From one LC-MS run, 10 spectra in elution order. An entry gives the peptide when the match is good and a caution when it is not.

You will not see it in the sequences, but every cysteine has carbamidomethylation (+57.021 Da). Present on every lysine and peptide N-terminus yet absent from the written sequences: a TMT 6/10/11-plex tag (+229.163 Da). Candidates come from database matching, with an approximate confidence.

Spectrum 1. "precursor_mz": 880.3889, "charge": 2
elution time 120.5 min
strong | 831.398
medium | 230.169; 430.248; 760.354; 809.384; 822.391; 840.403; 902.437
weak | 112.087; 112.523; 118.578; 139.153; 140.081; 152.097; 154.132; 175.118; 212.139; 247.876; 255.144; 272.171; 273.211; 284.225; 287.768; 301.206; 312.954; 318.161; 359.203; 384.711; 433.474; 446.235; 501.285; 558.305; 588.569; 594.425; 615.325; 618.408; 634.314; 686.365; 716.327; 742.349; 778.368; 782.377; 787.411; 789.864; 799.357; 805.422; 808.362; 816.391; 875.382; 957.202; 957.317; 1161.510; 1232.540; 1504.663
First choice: AEAGGATN[Deamidated]GS[Phospho]STSSPR, probability 90%
Precursor error: +0.5 ppm
Cleavages seen: 13 of 15
Fragment matches: imm. R-17 at 112.087 | y1 at 175.118 | tag ion at 230.169 | y2-17 at 255.144 | y2 at 272.171 | a1 at 273.211 | b1 at 301.206 | y3 at 359.203 | b2 at 430.248 | y4 at 446.235 | b3 at 501.285 | b4 at 558.305 | b5 at 615.325 | y6 at 634.314 | b6 at 686.365 | y8-98 at 760.354 | b7 at 787.411 | p-98^2 at 831.398 | y9-98 at 875.382 | b8 at 902.437 | y13-98 at 1161.510 | y14-98 at 1232.540

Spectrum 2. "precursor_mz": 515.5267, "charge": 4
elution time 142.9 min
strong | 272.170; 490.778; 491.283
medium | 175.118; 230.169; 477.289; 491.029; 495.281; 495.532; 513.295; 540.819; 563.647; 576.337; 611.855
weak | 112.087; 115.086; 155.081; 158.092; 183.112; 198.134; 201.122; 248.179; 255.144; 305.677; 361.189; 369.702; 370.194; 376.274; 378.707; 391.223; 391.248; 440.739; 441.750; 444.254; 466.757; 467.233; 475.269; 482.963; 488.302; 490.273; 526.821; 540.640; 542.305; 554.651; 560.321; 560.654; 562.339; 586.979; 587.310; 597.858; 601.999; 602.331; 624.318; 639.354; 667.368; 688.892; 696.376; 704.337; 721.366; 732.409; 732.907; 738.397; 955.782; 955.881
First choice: GSRPPGTVVAAPGSRS[Phospho]PR picked at isotope +1, probability 95%
Cleavages seen: 11 of 17
Fragment matches: imm. R-17 at 112.087 | internal-PG at 155.081 | y1-17 at 158.092 | y1 at 175.118 | internal-TV-18 at 183.112 | internal-TV at 201.122 | tag ion at 230.169 | y2-17 at 255.144 | y2 at 272.170 | b4-17^2 at 305.677 | y7-98^2 at 369.702 | b6^2 at 391.223 | y9-98^2 at 440.739 | b7^2 at 441.750 | y10-98^2 at 490.273 | p-98^4 at 490.778 | p-98^4 13C at 491.029 | b8^2 at 491.283 | b3-17 at 513.295 | b15^3 at 540.640 | b9^2 at 540.819 | b10^2 at 576.337 | b11^2 at 611.855 | y14-98^2 at 667.368 | b13^2 at 688.892 | b14^2 at 732.409 | b14^2 13C at 732.907 | y7-98 at 738.397

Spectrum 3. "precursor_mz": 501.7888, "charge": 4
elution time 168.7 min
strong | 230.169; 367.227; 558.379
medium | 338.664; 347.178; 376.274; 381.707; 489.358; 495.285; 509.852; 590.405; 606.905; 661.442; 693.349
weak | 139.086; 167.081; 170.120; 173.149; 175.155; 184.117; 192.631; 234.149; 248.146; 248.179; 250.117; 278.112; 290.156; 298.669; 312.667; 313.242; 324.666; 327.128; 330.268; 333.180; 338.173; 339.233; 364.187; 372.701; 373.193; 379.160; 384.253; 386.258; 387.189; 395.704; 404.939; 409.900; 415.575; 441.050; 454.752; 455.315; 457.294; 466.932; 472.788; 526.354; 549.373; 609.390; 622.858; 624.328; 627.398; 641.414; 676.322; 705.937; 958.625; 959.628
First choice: HQES[Phospho]PPKATIK picked at isotope +1, probability 99%
Cleavages seen: 10 of 10
Fragment matches: b1^2 at 184.117 | tag ion at 230.169 | b2^2 at 248.146 | b3^2 at 312.667 | a1 at 339.233 | b4-98^2 at 347.178 | b1 at 367.227 | y1 at 376.274 | b5-98^2 at 395.704 | y7^3 at 404.939 | internal-PK at 455.315 | y2 at 489.358 | b2 at 495.285 | y5^2 at 509.852 | internal-PKA at 526.354 | y6-18^2 at 549.373 | y6^2 at 558.379 | y3 at 590.405 | y7^2 at 606.905 | b7-98^2 at 622.858 | b3 at 624.328 | internal-PKAT at 627.398 | y8-98^2 at 641.414 | y4 at 661.442 | b4-98 at 693.349 | y9-98^2 at 705.937

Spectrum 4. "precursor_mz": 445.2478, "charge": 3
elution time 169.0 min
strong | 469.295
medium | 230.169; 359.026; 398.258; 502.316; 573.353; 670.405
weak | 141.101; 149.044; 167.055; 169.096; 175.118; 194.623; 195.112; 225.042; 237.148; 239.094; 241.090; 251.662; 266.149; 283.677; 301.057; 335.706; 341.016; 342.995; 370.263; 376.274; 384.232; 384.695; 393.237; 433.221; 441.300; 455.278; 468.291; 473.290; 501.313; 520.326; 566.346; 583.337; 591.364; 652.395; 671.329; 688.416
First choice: PAAPPAGS[Phospho]K, probability 99%
Precursor error: +0.5 ppm
Cleavages seen: 5 of 8
Fragment matches: internal-AP-28 at 141.101 | internal-AP at 169.096 | internal-PP at 195.112 | tag ion at 230.169 | y3-98^2 at 251.662 | internal-APP at 266.149 | y5-98^2 at 335.706 | a2 at 370.263 | y1 at 376.274 | y6-98^2 at 384.232 | y5^2 at 384.695 | b2 at 398.258 | y6^2 at 433.221 | a3 at 441.300 | b3 at 469.295 | y3-98 at 502.316 | b4 at 566.346 | y4-98 at 573.353 | y5-98 at 670.405 | y4 at 671.329

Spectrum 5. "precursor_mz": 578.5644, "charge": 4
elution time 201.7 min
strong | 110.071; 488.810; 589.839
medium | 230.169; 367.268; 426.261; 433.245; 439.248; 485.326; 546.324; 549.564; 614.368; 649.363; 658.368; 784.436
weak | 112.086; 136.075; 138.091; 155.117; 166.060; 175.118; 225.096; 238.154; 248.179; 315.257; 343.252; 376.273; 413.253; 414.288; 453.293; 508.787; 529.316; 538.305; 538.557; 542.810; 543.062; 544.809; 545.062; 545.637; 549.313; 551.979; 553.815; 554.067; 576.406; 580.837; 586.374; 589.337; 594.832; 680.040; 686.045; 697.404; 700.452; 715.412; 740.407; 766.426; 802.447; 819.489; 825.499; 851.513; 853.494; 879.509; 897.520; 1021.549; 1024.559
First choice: LAAETSIHS[Phospho]DAGDKK picked at isotope +1, probability 85%; alternatively LAAETS[Phospho]IHSDAGDKK picked at isotope +1, probability 10%
Cleavages seen: 11 of 14
Fragment matches, taking the likeliest candidate: imm. H at 110.071 | tag ion at 230.169 | a1 at 315.257 | b1 at 343.252 | y2^2 at 367.268 | y1 at 376.273 | b2 at 414.288 | y4^2 at 453.293 | b3 at 485.326 | y5^2 at 488.810 | y6^2 at 546.324 | p-98^4 at 553.815 | p-98^4 13C at 554.067 | y7-98^2 at 580.837 | a4 at 586.374 | b4 at 614.368 | y8-98^2 at 649.363 | b5-18 at 697.404 | b5 at 715.412 | b6-18 at 784.436 | b6 at 802.447 | b7-18 at 897.520

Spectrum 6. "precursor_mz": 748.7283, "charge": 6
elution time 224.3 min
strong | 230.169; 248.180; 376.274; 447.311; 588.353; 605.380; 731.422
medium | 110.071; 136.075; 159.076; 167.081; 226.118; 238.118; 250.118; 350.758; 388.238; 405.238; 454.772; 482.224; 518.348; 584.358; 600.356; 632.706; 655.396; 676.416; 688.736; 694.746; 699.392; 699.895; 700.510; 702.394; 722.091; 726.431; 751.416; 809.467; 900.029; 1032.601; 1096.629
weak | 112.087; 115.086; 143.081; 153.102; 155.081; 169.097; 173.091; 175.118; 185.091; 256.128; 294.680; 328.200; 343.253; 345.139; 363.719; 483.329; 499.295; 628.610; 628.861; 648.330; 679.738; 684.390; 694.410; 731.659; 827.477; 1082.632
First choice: LKPPAPERPPQEPPAQPST[Phospho]PPSAEPSAATGADTASAAK picked at isotope +2, probability 30%; alternatively LKPPAPERPPQEPPAQPSTPPS[Phospho]AEPSAATGADTASAAK picked at isotope +2, probability 10%; alternatively LKPPAPERPPQEPPAQPSTPPSAEPS[Phospho]AATGADTASAAK picked at isotope +2, probability 10%; alternatively LKPPAPERPPQEPPAQPS[Phospho]TPPSAEPSAATGADTASAAK picked at isotope +2, probability 10%; alternatively other, probability 40%
Fragment matches, taking the likeliest candidate: imm. R-17 at 112.087 | internal-AA-28 at 115.086 | internal-AA at 143.081 | internal-AT-18 at 155.081 | internal-SA at 159.076 | internal-PS-18 at 167.081 | internal-PA at 169.097 | internal-AT at 173.091 | internal-PS at 185.091 | internal-PQ at 226.118 | tag ion at 230.169 | internal-PSA-18 at 238.118 | internal-PSA at 256.128 | y4-17^2 at 294.680 | b1 at 343.253 | internal-TGAD at 345.139 | b2^2 at 350.758 | y1 at 376.274 | y2 at 447.311 | internal-PPSAE at 482.224 | b5^2 at 483.329 | y3 at 518.348 | y4-17 at 588.353 | b12^3 at 600.356 | y4 at 605.380 | b13^3 at 632.706 | y5 at 676.416 | b15^3 at 688.736 | b2 at 700.510 | b16^3 at 731.422 | b12^2 at 900.029 | b15^2 at 1032.601 | b16^2 at 1096.629

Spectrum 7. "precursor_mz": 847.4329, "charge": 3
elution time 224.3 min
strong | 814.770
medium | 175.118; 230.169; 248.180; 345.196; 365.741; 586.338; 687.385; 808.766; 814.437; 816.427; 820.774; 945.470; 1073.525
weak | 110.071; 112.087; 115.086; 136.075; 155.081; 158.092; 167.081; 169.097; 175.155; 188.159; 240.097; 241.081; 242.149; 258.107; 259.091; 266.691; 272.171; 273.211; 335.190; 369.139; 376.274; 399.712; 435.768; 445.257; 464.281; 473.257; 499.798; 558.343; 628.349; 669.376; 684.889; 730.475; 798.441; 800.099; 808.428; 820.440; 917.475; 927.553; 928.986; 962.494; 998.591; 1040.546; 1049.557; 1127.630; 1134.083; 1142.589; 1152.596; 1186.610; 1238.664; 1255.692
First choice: DQLTEEQLQEAGAS[Phospho]PTKR picked at isotope +1, probability 99%
Cleavages seen: 11 of 17
Fragment matches: imm. R-17 at 112.087 | y1-17 at 158.092 | y1 at 175.118 | tag ion at 230.169 | internal-EQ-18 at 240.097 | internal-EE-18 at 241.081 | internal-QL at 242.149 | internal-EQ at 258.107 | internal-EE at 259.091 | y2^2 at 266.691 | b1 at 345.196 | y4^2 at 365.741 | y6-98^2 at 435.768 | a2 at 445.257 | y7-98^2 at 464.281 | b2 at 473.257 | y8-98^2 at 499.798 | a3 at 558.343 | b3 at 586.338 | y10-98^2 at 628.349 | b4-18 at 669.376 | y11-98^2 at 684.889 | b4 at 687.385 | y4 at 730.475 | p-98^3 at 814.437 | p-98^3 13C at 814.770 | b5 at 816.427 | a6 at 917.475 | y7-98 at 927.553 | b6 at 945.470 | y8-98 at 998.591 | b7 at 1073.525 | y9-98 at 1127.630 | b8 at 1186.610 | y10-98 at 1255.692

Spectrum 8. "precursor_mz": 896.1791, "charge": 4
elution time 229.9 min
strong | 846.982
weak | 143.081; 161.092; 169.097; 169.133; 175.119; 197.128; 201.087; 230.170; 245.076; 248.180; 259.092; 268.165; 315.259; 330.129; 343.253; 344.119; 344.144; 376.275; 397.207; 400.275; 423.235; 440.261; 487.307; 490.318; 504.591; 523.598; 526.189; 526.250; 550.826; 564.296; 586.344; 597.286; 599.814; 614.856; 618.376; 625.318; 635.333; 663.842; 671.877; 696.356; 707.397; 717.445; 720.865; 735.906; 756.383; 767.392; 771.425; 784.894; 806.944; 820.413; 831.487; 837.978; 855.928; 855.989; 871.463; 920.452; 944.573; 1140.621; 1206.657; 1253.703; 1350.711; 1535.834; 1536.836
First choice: KGSTS[Phospho]GAAAGNAGAAEGGGGDAEEAAAPVAEEVAAA picked at isotope +1, probability 40%; alternatively KGS[Phospho]TSGAAAGNAGAAEGGGGDAEEAAAPVAEEVAAA picked at isotope +1, probability 30%; alternatively KGST[Phospho]SGAAAGNAGAAEGGGGDAEEAAAPVAEEVAAA picked at isotope +1, probability 20%
Fragment matches, taking the likeliest candidate: y2-18 at 143.081 | y2 at 161.092 | tag ion at 230.170 | internal-APV at 268.165 | internal-AEE at 330.129 | internal-PVAE at 397.207 | internal-PVAEE at 526.250 | b8-98^2 at 550.826 | b7^2 at 564.296 | b9-98^2 at 586.344 | b8^2 at 599.814 | b10-98^2 at 614.856 | internal-PVAEEV at 625.318 | b9^2 at 635.333 | b10^2 at 663.842 | b11-98^2 at 671.877 | b12-98^2 at 707.397 | b11^2 at 720.865 | b13-98^2 at 735.906 | b12^2 at 756.383 | b14-98^2 at 771.425 | b13^2 at 784.894 | b15-98^2 at 806.944 | b14^2 at 820.413 | b15^2 at 855.928 | b16-98^2 at 871.463 | b16^2 at 920.452

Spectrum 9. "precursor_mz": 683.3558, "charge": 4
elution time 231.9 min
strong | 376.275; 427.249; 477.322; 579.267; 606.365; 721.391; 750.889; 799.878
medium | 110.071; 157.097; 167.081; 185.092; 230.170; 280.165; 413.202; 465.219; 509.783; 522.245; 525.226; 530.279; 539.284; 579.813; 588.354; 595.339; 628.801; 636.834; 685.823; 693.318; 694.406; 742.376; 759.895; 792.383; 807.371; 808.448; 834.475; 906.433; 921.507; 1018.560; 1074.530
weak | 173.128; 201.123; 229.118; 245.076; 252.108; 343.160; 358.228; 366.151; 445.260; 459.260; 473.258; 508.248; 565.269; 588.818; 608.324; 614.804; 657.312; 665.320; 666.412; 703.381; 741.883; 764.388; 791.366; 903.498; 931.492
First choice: GAS[Phospho]PAVGGHNVGGLDIPSLDETK picked at isotope +1, probability 99%
Cleavages seen: 19 of 22
Fragment matches: imm. H at 110.071 | internal-VG at 157.097 | internal-PS-18 at 167.081 | internal-SL-28 at 173.128 | internal-PS at 185.092 | internal-SL at 201.123 | internal-LD at 229.118 | tag ion at 230.170 | internal-DE at 245.076 | internal-HN at 252.108 | internal-GGLD at 343.160 | b2 at 358.228 | internal-GGHN at 366.151 | y1 at 376.275 | internal-DIPS at 413.202 | b3-98 at 427.249 | b9-98^2 at 473.258 | y2 at 477.322 | y7^2 at 509.783 | b9^2 at 522.245 | b3 at 525.226 | b10-98^2 at 530.279 | b10^2 at 579.267 | b11-98^2 at 579.813 | y3-18 at 588.354 | b5-98 at 595.339 | y3 at 606.365 | b12-98^2 at 608.324 | b11^2 at 628.801 | b13-98^2 at 636.834 | b12^2 at 657.312 | a5 at 665.320 | b13^2 at 685.823 | b5 at 693.318 | b6-98 at 694.406 | y19^3 at 703.381 | y4 at 721.391 | b15-98^2 at 750.889 | a6 at 764.388 | b15-17^2 at 791.366 | b6 at 792.383 | b15^2 at 799.878 | b8-98 at 808.448 | y5 at 834.475 | y6-18 at 903.498 | b8 at 906.433 | y6 at 921.507 | y7 at 1018.560

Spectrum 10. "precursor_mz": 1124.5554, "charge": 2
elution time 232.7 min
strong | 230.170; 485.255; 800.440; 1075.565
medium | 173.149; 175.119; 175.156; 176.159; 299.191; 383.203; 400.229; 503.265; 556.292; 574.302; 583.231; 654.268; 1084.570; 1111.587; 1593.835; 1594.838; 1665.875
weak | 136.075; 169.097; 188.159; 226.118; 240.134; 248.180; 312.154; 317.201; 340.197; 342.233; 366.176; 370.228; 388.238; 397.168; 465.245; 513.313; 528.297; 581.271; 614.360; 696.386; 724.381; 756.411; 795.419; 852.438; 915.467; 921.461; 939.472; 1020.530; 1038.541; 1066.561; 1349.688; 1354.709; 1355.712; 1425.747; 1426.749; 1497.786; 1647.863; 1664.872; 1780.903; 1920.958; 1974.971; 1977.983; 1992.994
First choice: S[Phospho]ADAPAAGSVPVDWTLPQR picked at isotope +1, probability 99%
Cleavages seen: 12 of 18
Fragment matches: internal-AP at 169.097 | y1 at 175.119 | internal-PQ at 226.118 | tag ion at 230.170 | internal-APA at 240.134 | internal-PVD at 312.154 | b2-98 at 370.228 | y3-17 at 383.203 | b1 at 397.168 | y3 at 400.229 | b3-98 at 485.255 | y4 at 513.313 | y9^2 at 556.292 | b3 at 583.231 | y5 at 614.360 | b4 at 654.268 | b6-98 at 724.381 | b7-98 at 795.419 | y6 at 800.440 | b8-98 at 852.438 | y7 at 915.467 | b9-98 at 939.472 | b10-98 at 1038.541 | y9 at 1111.587 | b13-98 at 1349.688 | y12 at 1354.709 | y12 13C at 1355.712 | y13 at 1425.747 | y13 13C at 1426.749 | y15 at 1593.835 | y15 13C at 1594.838 | y16 at 1664.872 | y16 13C at 1665.875

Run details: In terms of species, the sample is from Chlamydomonas reinhardtii. The sample: method: TMT 6-plex, Q Exactive Plus. Protein digestion was performed with trypsin. Fragmentation was done with HCD.